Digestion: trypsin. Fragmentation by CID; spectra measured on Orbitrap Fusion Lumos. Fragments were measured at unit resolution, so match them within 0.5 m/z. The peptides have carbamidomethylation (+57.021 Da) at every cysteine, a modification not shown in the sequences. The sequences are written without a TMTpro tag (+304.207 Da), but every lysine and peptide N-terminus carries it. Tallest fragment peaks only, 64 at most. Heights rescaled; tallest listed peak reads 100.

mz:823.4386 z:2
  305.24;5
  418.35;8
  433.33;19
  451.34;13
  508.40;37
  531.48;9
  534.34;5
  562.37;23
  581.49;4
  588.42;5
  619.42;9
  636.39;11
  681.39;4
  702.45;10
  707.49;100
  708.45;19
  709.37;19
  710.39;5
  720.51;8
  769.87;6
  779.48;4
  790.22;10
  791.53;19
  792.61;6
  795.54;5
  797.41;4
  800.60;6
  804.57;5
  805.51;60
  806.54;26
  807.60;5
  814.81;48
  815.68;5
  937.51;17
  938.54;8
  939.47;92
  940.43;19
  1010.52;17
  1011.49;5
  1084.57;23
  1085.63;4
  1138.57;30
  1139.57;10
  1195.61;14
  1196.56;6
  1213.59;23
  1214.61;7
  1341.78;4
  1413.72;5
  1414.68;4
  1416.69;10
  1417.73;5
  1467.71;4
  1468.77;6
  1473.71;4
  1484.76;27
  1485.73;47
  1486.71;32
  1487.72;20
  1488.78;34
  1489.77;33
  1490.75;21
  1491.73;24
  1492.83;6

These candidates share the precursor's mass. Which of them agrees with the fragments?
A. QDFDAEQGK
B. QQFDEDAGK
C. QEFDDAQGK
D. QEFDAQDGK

QEFDDAQGK, labeled C.

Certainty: 99%
Assigned peaks:
y4+: 707.49
b5+: 939.47
y5-NH3+: 805.51
parent-H2O++: 814.81
y2+: 508.40
b7+: 1138.57
y5-NH3+ 13C: 806.54
y8+: 1213.59
y7+: 1084.57
b2+: 562.37
b3+: 709.37
b5+ 13C: 940.43
b1+: 433.33
y4+ 13C: 708.45
y6+: 937.51
b6+: 1010.52
b8+: 1195.61
y1+: 451.34
y3+: 636.39
b7+ 13C: 1139.57
y3-NH3+: 619.42
y6+ 13C: 938.54
y8+ 13C: 1214.61
y5-H2O+: 804.57
b3+ 13C: 710.39
b6+ 13C: 1011.49
a2+: 534.34
y7+ 13C: 1085.63
a3+: 681.39